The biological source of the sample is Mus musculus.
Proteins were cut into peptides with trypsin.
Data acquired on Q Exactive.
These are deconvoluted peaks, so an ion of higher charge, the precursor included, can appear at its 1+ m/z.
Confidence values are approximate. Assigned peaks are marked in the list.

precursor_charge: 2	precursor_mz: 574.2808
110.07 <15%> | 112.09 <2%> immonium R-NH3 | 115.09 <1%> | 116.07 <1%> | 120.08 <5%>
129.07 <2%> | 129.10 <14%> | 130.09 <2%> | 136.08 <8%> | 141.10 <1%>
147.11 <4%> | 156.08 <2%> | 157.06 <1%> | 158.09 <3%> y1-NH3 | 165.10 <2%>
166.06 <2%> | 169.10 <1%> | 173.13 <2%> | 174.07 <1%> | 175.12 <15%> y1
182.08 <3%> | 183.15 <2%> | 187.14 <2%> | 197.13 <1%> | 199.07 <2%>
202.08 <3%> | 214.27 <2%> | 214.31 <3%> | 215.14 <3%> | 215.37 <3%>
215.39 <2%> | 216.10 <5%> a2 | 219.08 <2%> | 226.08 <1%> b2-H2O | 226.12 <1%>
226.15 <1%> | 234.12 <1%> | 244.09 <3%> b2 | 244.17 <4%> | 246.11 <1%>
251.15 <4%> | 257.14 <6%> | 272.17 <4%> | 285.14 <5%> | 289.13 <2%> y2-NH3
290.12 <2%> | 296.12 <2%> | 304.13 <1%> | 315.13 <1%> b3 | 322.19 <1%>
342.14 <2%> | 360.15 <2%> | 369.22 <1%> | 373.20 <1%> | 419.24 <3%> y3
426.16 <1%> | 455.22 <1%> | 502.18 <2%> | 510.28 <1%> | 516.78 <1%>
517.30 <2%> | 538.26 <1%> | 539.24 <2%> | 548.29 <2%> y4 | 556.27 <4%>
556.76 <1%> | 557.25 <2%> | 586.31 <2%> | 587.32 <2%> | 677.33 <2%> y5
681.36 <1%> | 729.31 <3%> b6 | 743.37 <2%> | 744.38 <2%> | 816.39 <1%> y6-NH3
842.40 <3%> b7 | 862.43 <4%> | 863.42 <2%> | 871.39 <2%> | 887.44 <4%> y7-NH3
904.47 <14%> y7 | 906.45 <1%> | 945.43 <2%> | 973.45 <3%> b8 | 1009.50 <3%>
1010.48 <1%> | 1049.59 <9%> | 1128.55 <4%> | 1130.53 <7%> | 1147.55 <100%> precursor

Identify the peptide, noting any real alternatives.
NEAREELMR
Certainty: 99%
Next best: none